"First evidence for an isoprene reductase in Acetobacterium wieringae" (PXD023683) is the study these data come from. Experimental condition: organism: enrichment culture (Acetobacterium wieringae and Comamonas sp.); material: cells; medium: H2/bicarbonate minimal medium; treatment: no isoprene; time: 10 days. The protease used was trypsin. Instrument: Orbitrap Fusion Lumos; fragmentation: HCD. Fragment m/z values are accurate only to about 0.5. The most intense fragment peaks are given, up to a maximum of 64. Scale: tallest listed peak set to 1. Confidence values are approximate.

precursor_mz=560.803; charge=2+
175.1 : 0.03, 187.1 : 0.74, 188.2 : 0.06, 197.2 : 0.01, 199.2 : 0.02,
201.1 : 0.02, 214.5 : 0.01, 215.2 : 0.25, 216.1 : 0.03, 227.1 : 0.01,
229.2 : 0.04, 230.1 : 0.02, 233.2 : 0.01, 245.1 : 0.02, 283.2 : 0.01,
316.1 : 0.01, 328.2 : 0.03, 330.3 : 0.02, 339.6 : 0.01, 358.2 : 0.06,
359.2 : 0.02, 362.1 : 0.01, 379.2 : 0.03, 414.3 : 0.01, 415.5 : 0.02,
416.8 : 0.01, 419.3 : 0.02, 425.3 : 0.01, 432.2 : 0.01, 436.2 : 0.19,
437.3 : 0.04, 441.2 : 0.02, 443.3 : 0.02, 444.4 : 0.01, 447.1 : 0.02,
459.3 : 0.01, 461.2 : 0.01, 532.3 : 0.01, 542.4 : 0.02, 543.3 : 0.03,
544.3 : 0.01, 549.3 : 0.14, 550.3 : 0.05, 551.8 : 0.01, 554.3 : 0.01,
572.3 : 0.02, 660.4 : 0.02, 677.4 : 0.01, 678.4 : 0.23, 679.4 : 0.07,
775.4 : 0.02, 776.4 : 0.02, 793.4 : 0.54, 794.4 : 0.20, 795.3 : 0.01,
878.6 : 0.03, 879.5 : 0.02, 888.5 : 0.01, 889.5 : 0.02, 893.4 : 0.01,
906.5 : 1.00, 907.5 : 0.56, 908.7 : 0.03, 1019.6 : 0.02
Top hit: TIIDEIGGFR (0.99)
Molecular formula: C50H81N13O16
Theoretical neutral mass: 1119.5924 Da
Explained intensity: 83%
Bond coverage: 7 of 9
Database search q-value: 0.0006
Stretches of unproven order: T1-I2, G8-F9
Assigned peaks: 175.1 -> y1, 187.1 -> a2, 215.2 -> b2, 328.2 -> b3, 379.2 -> y3, 419.3 -> y4-NH3, 436.2 -> y4, 437.3 -> y4 iso1, 549.3 -> y5, 550.3 -> y5 iso1, 678.4 -> y6, 679.4 -> y6 iso1, 776.4 -> y7-NH3, 793.4 -> y7, 794.4 -> y7 iso1, 906.5 -> y8, 907.5 -> y8 iso1